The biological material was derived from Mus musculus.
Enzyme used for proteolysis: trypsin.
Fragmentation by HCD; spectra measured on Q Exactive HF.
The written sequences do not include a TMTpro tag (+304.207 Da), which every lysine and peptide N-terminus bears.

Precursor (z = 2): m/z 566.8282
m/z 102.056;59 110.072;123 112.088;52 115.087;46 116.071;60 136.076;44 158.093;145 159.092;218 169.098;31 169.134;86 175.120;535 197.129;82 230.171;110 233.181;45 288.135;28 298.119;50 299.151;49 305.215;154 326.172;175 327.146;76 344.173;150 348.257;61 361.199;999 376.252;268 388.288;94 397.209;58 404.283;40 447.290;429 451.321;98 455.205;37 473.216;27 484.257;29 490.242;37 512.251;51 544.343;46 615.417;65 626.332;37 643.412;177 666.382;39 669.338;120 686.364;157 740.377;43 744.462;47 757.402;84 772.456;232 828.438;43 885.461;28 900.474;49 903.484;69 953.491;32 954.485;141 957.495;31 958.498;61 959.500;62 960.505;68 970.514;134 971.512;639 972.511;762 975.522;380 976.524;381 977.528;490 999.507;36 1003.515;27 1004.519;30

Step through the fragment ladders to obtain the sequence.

The precursor ion at m/z 566.8282 carries charge 2+, so its neutral mass is 1131.642 Da.

y series (read from the C-terminus; start 19.018, water plus a proton):
y1 175.120: +156.102 = R
y2 361.199: +186.079 = W
y3 490.242: +129.043 = E
y5 686.364: +196.122 = tentatively P + V, order unknown
y6 757.402: +71.038 = A
From the last y ion up to MH+: 375.25 = A with the terminal +304.21

Beginning at a proton (1.007), read the b ions from the N-terminus:
b1 376.252: +375.245 = A with the terminal +304.21
b2 447.290: +71.038 = A
b3 544.343: +97.053 = P
b4 643.412: +99.069 = V
b5 772.456: +129.044 = E
From the final b ion to the full peptide (MH+, water subtracted): 342.18 = tentatively R + W, order unknown

Sequence matched: AAPVEWR (theoretical mass 1131.636 Da).

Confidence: 99%
Fragment matches:
175.120  y1
361.199  y2
490.242  y3
686.364  y5
757.402  y6
376.252  b1
447.290  b2
544.343  b3
643.412  b4
772.456  b5
158.093  y1-17
344.173  y2-17
473.216  y3-17
669.338  y5-17
740.377  y6-17
348.257  a1
615.417  a4
744.462  a5
169.098  AP internal
169.134  PV-28 internal
197.129  PV internal
326.172  PVE internal
397.209  APVE internal
512.251  PVEW internal
102.056  Imm-E
112.088  Imm-R-17
159.092  Imm-W
305.215  whole tag